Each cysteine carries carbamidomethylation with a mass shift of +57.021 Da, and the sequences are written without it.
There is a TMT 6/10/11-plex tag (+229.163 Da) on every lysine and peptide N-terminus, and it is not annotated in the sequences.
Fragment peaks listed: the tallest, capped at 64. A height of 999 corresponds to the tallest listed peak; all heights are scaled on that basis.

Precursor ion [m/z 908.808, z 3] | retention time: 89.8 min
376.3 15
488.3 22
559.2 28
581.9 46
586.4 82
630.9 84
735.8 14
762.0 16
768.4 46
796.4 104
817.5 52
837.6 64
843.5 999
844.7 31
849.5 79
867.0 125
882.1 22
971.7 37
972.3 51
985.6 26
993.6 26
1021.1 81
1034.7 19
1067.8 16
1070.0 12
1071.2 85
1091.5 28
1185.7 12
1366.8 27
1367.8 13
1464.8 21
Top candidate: EEAPAS[Phospho]PLRPLYPQIS[Phospho]PLK
Estimated confidence: almost certain
Mods: phosphorylation on S6 and phosphorylation on S16; Calculated mass: 2723.4106 Da; Backbone bonds with an ion: 5 of 18; Organism: Homo sapiens; Precursor neutral mass: 2723.402 Da; Residues whose order the peaks leave open: E1-E2, P4-R9, P10-Y12, P13-S16, P17-K19
Explained peaks: 488.3 is b2, 559.2 is b3, 581.9 is b9-H3PO4(2+), 586.4 is y3, 630.9 is b9(2+), 796.4 is b6-H3PO4, 849.5 is y5-NH3, 867.0 is y13-H3PO4(2+), 993.6 is y7-H3PO4, 1021.1 is b16-H3PO4(2+), 1091.5 is y7, 1366.8 is y10-H3PO4, 1464.8 is y10

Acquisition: In terms of species, the sample is from Homo sapiens. Sample details: strain: HEK293T; material: cells; extract: phosphopeptide enrichment (Fe-NTA); fraction: 6. Proteins were subjected to digestion with trypsin. The peptide ions were fragmented by CID; the mass spectrometer was Orbitrap Fusion Lumos. Fragment m/z values are accurate only to about 0.5.